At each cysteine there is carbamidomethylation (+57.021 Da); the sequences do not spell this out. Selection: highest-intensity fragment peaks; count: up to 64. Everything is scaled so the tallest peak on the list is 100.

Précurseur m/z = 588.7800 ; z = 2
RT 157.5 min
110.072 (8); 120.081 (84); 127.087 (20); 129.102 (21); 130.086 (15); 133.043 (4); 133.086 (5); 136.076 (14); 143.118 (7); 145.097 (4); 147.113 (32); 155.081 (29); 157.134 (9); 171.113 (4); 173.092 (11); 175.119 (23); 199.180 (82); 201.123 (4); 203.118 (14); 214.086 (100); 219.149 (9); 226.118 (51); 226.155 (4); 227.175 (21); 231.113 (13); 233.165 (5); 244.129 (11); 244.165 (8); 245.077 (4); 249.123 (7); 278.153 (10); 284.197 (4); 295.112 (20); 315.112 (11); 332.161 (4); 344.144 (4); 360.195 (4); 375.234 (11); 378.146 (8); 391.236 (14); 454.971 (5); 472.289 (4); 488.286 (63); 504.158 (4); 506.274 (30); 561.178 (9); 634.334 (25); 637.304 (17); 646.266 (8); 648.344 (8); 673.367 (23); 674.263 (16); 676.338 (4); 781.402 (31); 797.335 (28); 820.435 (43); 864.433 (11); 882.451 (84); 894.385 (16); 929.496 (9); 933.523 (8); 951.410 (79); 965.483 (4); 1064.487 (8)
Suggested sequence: FM[Oxidation]TFQMSLR
Conf.: firm
Mods: oxidation on M2 | Formula: C52H81N13O14S2 | Theoretical neutral mass: 1175.5467 Da | Cleavages seen: 6 of 8 | Taxon: Homo sapiens | Neutral mass: 1175.545 Da | Stretches of unproven order: F1-M2, S7-L8
Peak labels:
* 882.451 = y7
* 120.081 = immonium F
* 781.402 = y6
* 506.274 = y4
* 634.334 = y5
* 175.119 = y1
* 295.112 = b2
* 231.113 = b2-CH4SO
* 375.234 = y3
* 864.433 = y7-H2O
* 378.146 = b3-H2O
* 965.483 = y8-CH4SO
* 332.161 = b3-CH4SO

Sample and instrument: Sample organism: Homo sapiens. Recorded for this sample: strain: HEK293T; material: cells; method: Q Exactive, data-dependent MS/MS. The sample was digested using trypsin. How were the ions fragmented? By HCD.